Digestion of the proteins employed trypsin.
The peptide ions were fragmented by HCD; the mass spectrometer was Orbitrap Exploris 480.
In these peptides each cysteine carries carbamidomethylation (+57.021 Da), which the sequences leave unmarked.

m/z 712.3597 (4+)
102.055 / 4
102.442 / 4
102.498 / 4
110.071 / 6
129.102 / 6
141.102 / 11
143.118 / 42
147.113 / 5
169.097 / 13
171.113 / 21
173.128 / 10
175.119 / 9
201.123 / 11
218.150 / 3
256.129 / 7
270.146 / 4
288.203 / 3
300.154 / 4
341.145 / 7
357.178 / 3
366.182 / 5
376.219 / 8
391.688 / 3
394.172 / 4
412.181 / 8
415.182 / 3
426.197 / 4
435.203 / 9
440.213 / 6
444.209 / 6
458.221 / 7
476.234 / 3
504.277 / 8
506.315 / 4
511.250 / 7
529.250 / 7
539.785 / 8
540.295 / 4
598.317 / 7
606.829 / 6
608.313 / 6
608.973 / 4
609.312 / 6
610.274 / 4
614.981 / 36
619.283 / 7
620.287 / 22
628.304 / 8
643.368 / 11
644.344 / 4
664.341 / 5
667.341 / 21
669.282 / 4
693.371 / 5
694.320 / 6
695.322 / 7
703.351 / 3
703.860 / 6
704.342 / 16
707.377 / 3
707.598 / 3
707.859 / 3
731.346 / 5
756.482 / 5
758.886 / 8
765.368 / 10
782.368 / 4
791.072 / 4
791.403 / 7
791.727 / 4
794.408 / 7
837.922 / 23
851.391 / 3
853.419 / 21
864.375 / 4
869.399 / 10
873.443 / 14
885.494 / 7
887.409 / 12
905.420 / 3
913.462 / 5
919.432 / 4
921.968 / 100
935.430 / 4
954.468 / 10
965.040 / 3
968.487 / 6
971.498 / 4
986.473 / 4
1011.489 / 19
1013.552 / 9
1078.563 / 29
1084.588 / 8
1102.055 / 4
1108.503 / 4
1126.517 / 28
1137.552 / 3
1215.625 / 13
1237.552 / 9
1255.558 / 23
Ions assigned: 175.119 = y1 +R; 1078.563 = y9; 539.785 = y9++; 1215.625 = y10 +H; 608.313 = y10++; 693.371 = y12++ +AV; 758.886 = y13++ +M; 794.408 = y14++ +A; 837.922 = y15++ +S; 873.443 = y16++ +A; 921.968 = y17++ +P; 614.981 = y17+++; 971.498 = y18++ +V; 1102.055 = y21++ +SSS; 1137.552 = y22++ +A; 791.072 = y23+++ +P; 201.123 = b2 +VT; 476.234 = b5 +SST; 905.420 = b10; 913.462 = y17-NH3++; 270.146 = b3-H2O; 357.178 = b4-H2O; 458.221 = b5-H2O; 887.409 = b10-H2O; 986.473 = b11-H2O; 173.128 = a2; 707.859 = precursor-H2O++++; 256.129 = PAS internal; 102.055 = imm E; 110.071 = imm H; 791.403 = y23+++ M+1
Sequence: VTSSTPASSSVPASAMAVHPGQLIEHER
Confidence in the match: confident
Modified residues: none
Calculated mass: 2845.4029 Da
Error: +2.4 ppm
Share of listed intensity explained: 39%
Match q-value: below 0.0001
Apparently also in the isolation window: GIEDGTWYQGTAK, charge 2, m/z 713.33; its peaks: 147.113 = y1; 171.113 = b2; 218.150 = y2; 300.154 = b3; 376.219 = y4; 415.182 = b4; 504.277 = y5; 667.341 = y6; 853.419 = y7; 954.468 = y8; 1011.489 = y9; 1126.517 = y10; 1255.558 = y11